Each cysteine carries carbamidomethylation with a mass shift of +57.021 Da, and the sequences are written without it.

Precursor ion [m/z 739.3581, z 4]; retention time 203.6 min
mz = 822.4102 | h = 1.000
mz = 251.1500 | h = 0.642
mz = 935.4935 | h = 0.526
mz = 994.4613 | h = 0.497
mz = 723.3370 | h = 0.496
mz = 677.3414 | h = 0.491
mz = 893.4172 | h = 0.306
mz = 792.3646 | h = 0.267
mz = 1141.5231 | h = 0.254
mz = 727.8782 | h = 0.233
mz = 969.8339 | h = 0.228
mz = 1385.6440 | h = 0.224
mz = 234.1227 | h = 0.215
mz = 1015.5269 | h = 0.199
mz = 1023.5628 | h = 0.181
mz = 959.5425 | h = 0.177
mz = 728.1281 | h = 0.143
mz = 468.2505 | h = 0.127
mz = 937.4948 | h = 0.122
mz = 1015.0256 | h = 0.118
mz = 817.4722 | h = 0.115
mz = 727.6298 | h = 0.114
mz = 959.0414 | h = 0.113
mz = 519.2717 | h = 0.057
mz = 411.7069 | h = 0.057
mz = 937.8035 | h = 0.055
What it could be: {"HLNSGDVVIFSAGTGNPFFTTDSAACLR": 0.90}
Mods: only the fixed ones
Monoisotopic mass: 2953.4029 Da
Matched intensity: 71%
Bonds covered: 11 of 27
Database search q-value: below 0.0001
Organism: Pseudomonas putida
Fragment matches: 251.15 b2, 411.71 b8²⁺, 468.25 b9²⁺, 519.27 y4, 677.34 y6, 723.34 b7, 792.36 y7, 822.41 b8, 893.42 y8, 935.49 b9, 994.46 y9, 1141.52 y10, 1385.64 y12

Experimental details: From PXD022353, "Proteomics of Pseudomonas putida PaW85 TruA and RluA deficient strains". The sample was prepared from Pseudomonas putida KT2440. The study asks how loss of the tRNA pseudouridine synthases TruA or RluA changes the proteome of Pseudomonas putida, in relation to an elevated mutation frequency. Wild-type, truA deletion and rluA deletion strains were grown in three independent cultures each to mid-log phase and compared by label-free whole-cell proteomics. The sample: strain: PaW85 (KT2440 isogenic); material: whole cells; genotype: rluA deletion; medium: M9 glucose + casamino acids; time: mid-log phase. The peptides come from proteins digested with trypsin. Measured on LTQ Orbitrap XL.